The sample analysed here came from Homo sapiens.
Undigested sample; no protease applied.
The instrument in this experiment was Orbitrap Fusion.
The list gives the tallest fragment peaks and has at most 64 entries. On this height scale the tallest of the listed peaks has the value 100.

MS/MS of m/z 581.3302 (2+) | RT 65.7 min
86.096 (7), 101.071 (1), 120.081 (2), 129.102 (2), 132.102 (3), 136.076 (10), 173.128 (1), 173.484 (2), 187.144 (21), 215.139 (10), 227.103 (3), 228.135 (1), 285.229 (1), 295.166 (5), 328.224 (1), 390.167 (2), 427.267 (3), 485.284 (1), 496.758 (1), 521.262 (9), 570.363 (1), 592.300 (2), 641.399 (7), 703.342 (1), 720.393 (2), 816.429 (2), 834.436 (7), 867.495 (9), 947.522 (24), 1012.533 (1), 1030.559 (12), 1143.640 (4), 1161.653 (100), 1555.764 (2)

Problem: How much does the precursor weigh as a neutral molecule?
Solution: From (m/z − 1.00728) × 2 we get 1160.646 Da.

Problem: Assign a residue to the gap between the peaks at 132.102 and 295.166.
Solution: A residue mass of 163.063, that of tyrosine (Y), matches the observed gap of 163.064.

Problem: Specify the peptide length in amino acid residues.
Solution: The peptide is 10 residues long.

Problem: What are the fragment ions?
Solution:
ion	m/z
y1	132.102
y2	295.166
y4	521.262
y5	592.300
y6	720.393
y7	834.436
y8	947.522
b2	215.139
b3	328.224
b5	570.363
b6	641.399
b8	867.495
b9	1030.559
y7-H2O	816.429
a2	187.144
prec	1161.653
int PE	227.103
int LN	228.135
int PEY	390.167
int LNKA	427.267
L/I immonium	86.096
Y immonium	136.076

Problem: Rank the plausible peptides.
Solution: TLLNKAPEYL (prob. 99%)

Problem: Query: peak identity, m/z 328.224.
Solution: m/z 328.224 represents b3, namely the first 3 residues (TLL), charge 1+.

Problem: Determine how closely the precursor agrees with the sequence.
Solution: The error is +1.5 ppm relative to the theoretical m/z of 581.3293.